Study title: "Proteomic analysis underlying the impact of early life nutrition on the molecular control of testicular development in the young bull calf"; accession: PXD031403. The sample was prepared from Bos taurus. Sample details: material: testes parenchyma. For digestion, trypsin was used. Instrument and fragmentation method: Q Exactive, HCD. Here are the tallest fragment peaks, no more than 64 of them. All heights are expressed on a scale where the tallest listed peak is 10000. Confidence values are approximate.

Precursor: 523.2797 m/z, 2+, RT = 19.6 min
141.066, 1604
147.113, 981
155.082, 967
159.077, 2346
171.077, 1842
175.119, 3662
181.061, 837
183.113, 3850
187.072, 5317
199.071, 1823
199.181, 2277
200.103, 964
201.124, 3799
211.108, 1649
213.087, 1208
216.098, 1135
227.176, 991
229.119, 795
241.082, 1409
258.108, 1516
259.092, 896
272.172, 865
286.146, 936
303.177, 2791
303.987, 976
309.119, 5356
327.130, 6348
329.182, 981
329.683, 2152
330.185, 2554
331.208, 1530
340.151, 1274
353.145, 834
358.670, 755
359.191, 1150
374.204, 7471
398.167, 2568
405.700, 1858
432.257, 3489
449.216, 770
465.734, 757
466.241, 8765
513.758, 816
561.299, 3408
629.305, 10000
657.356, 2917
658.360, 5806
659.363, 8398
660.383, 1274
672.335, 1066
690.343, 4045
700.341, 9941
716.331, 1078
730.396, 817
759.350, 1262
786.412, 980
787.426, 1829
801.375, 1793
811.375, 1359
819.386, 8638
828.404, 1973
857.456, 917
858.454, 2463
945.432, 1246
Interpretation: LLEEEEKR (confidence 0.85) / none of these (confidence 0.15)
Modifications: none
Chemical formula: C44H76N12O17
Precursor mass error: -0.3 ppm
Backbone bonds with an ion: 5 of 7
Observed mass: 1044.545 Da
Residues the ladder does not order: E6-K7
Fragment ions:
- 819.386: y6
- 690.343: y5
- 175.119: y1
- 432.257: y3
- 561.299: y4
- 199.181: a2
- 801.375: y6-H2O
- 672.335: y5-H2O
- 227.176: b2